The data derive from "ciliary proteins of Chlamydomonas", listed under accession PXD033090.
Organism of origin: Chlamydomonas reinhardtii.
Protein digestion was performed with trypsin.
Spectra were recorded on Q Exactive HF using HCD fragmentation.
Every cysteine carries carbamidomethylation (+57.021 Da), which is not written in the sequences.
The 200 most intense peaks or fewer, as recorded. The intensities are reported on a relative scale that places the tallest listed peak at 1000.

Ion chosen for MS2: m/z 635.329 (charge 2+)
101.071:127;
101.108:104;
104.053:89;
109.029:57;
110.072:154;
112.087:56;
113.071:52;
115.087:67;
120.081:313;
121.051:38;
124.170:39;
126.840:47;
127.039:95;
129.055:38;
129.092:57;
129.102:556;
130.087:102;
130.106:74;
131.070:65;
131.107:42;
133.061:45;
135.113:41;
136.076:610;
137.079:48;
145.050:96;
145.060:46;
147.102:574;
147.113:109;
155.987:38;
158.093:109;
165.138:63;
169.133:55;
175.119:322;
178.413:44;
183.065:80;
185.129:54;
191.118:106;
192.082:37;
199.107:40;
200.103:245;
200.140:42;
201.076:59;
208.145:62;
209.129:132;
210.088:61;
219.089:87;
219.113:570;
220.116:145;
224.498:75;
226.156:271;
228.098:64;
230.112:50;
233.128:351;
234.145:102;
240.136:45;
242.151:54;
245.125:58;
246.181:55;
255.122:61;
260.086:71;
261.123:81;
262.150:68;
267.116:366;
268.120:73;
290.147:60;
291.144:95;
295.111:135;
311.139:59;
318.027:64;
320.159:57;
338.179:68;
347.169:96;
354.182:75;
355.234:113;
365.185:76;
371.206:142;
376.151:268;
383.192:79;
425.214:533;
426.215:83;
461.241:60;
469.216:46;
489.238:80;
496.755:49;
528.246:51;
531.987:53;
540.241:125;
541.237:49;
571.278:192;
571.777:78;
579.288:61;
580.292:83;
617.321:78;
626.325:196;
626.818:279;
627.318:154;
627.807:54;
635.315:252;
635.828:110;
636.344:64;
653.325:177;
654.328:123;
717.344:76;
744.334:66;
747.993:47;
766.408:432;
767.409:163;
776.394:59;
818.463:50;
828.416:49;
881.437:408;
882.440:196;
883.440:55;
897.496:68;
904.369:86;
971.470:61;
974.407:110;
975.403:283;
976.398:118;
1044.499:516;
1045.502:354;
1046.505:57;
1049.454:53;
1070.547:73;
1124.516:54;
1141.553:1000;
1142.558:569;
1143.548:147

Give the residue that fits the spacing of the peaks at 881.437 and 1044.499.
A difference of 163.062 is observed; it matches tyrosine (Y), residue mass 163.063.

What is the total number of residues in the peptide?
The peptide has 10 residues.

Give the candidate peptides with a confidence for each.
KPYDLLDYSR
Estimated confidence: 99%

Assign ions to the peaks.
mz,ion
101.108,a1
112.087,imm R-NH3
136.076,imm Y
137.079,imm Y M+1
158.093,y1-NH3
175.119,y1
208.145,b2-H2O
209.129,b2-NH3
226.156,b2
233.128,int. PY-CO
245.125,y2-NH3
261.123,int. PY
262.150,y2
371.206,b3-H2O
376.151,int. PYD
425.214,y3
426.215,y3 M+1
540.241,y4
571.278,y9++
571.777,y9++ M+1
626.325,p-H2O++
626.818,p-NH3++
627.318,p-NH3++ M+1
653.325,y5
654.328,y5 M+1
717.344,int. PYDLLD
766.408,y6
767.409,y6 M+1
828.416,b7-NH3
881.437,y7
882.440,y7 M+1
883.440,y7 M+2
1044.499,y8
1045.502,y8 M+1
1046.505,y8 M+2
1124.516,y9-NH3
1141.553,y9
1142.558,y9 M+1

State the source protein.
Dynein gamma chain, flagellar outer arm (ODA2, Q39575), residues 469 to 478.

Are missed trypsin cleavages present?
It has none.

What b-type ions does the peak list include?
b2.

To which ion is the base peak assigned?
m/z 1141.553 is identified as y9, representing the last 9 residues (PYDLLDYSR), charge 1+.